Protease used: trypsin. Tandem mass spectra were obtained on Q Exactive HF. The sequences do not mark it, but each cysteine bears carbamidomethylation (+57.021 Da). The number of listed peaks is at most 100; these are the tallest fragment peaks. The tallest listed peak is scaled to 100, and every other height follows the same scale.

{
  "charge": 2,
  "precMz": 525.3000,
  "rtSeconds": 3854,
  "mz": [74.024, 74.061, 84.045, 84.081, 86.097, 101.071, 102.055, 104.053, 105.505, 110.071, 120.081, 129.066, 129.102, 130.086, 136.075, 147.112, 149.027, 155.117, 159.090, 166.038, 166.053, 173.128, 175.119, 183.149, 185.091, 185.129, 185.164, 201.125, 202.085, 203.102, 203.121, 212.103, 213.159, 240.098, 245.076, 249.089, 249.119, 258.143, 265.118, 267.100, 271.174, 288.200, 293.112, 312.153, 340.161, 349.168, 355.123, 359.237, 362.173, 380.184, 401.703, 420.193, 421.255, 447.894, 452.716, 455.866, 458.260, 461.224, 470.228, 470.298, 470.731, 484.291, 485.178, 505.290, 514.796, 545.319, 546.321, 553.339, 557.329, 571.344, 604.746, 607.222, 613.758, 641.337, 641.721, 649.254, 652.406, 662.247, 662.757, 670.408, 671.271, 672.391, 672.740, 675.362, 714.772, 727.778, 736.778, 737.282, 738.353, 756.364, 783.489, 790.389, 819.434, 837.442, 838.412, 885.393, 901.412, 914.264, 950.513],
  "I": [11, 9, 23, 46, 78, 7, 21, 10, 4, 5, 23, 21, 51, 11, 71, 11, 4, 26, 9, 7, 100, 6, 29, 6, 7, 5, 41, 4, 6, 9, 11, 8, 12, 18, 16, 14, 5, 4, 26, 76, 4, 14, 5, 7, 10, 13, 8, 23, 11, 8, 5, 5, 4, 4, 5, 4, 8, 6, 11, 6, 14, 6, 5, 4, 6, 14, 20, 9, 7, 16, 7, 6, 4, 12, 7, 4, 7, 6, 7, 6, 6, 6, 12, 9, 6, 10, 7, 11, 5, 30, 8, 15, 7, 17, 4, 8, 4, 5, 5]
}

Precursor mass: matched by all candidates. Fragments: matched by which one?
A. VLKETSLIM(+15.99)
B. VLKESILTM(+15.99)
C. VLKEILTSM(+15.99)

Which one? B, VLKESILTM(+15.99). For the b and y ions, the match counts are 6 for A, 10 for B and 5 for C.

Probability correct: 0.99
Identified fragments:
mz,ion
166.053,y1
86.097,imm L/I
267.100,y2
84.081,imm K-NH3
185.164,a2
84.045,imm E-H2O
102.055,imm E
837.442,y7
249.089,y2-H2O
213.159,b2
362.173,y3-H2O
104.053,imm M
74.061,imm T
203.102,y2-CH4SO
783.489,b7
380.184,y3
458.260,internal LKES
557.329,b5
652.406,b6-H2O
819.434,y7-H2O
670.408,b6
470.298,b4
950.513,y8